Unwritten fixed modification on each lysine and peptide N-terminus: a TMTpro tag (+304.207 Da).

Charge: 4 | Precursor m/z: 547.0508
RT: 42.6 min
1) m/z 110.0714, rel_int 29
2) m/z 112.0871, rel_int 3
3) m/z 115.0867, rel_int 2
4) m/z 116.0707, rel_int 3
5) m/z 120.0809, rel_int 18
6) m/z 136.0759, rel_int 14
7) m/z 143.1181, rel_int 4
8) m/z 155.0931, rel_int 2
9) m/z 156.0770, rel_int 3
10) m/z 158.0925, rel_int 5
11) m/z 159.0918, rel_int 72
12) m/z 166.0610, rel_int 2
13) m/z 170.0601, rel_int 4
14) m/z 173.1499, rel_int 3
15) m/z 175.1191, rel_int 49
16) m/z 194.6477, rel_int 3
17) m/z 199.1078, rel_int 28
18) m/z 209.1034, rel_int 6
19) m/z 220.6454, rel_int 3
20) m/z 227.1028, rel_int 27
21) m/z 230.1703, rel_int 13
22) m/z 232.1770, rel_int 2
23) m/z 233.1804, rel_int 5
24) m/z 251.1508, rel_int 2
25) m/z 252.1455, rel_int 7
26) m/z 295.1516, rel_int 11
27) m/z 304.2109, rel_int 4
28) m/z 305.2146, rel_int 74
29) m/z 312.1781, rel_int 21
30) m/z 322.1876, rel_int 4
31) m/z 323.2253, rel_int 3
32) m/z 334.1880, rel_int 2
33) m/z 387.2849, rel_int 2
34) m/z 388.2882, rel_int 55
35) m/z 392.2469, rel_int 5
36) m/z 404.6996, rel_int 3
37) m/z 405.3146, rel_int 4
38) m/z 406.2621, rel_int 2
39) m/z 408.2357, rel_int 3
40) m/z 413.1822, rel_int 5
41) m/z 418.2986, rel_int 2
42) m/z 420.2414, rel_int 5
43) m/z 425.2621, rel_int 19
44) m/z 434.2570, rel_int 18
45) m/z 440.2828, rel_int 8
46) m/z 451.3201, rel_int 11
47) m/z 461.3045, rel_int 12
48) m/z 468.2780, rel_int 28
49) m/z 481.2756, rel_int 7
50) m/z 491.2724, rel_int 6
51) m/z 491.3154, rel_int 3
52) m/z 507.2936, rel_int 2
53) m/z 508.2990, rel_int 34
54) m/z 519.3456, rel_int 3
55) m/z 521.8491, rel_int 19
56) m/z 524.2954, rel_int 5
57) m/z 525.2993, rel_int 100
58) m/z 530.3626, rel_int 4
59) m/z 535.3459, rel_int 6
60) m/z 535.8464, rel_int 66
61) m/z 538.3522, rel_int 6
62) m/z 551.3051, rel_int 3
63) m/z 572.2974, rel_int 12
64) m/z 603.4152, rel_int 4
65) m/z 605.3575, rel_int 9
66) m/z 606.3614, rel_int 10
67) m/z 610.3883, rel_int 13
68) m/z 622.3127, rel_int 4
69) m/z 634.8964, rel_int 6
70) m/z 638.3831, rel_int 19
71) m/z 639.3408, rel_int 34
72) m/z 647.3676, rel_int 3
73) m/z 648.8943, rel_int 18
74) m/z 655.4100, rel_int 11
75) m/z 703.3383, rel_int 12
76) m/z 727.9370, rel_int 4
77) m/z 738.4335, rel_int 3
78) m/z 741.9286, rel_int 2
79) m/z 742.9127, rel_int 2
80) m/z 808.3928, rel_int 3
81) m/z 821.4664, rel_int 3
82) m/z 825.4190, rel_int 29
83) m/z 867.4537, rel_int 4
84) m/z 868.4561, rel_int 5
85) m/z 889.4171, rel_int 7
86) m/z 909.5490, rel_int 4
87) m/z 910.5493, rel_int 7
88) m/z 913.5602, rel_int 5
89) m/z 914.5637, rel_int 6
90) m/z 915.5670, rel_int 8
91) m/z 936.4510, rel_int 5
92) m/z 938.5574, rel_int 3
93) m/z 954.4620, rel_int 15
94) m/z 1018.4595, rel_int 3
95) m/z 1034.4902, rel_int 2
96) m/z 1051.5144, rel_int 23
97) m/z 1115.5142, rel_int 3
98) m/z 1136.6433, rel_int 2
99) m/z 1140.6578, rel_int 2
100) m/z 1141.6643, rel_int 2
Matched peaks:
- 175.1191: y1 +R
- 312.1781: y2 +H
- 425.2621: y3 +I
- 572.2974: y4 +M[Oxidation]
- 703.3383: y5 +M
- 889.4171: y6 +W
- 1018.4595: y7 +E
- 1115.5142: y8 +P
- 468.2780: b1 +Y
- 525.2993: b2 +G
- 638.3831: b3 +I
- 535.8464: b4²⁺ +K
- 648.8943: b6²⁺ +PE
- 741.9286: b7²⁺ +W
- 158.0925: y1-NH3
- 295.1516: y2-NH3
- 408.2357: y3-NH3
- 508.2990: y4-CH4SO
- 639.3408: y5-CH4SO
- 825.4190: y6-CH4SO
- 954.4620: y7-CH4SO
- 1051.5144: y8-CH4SO
- 507.2936: b2-H2O
- 440.2828: a1
- 610.3883: a3
- 199.1078: internal-PE-CO
- 227.1028: internal-PE
- 251.1508: internal-IH
- 413.1822: internal-PEW
- 530.3626: internal-KP
- 603.4152: internal-GIK
- 110.0714: H immonium
- 112.0871: R-NH3 immonium
- 136.0759: Y immonium
- 159.0918: W immonium
- 305.2146: intact tag
Putative IDs:
* YGIKPEWMM[Oxidation]IHR: good, 95%
Modifications: oxidation on M9
Formula: C88[13C]14H159N21[15N]4O23S2
Theoretical neutral mass: 2184.1833 Da
Mass error: -4.2 ppm
Matched intensity: 67%
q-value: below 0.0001
Precursor neutral mass: 2184.174 Da
Order taken from the database: none

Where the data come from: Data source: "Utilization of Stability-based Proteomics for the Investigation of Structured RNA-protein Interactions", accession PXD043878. organism=Homo sapiens. Enzyme: trypsin. The fragmentation method was HCD, and the measurements were made on Orbitrap Exploris 480.